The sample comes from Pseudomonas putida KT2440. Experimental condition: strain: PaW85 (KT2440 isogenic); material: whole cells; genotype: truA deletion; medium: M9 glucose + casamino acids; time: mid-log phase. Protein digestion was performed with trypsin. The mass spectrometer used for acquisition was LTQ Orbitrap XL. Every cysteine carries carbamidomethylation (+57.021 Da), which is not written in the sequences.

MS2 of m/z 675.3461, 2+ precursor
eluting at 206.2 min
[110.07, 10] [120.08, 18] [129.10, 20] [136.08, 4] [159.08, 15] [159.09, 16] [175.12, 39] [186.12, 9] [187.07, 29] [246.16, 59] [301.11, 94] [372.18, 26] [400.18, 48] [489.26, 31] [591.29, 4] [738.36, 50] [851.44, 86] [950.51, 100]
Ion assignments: 120.08 imm(F), 159.08 a2, 175.12 y1, 187.07 b2, 246.16 y2, 301.11 b3, 372.18 a4, 400.18 b4, 591.29 y5, 738.36 y6, 851.44 y7, 950.51 y8
Possible sequences:
  DANVVIFVMDAR, probability 0.99
Elemental formula: C59H96N16O18S
Error: -2.4 ppm
Share of listed intensity explained: 86%
Bonds covered: 8 of 11
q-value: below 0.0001
Taxon: Pseudomonas putida
Precursor neutral mass: 1348.678 Da
Order taken from the database: D1-A2, V8-D10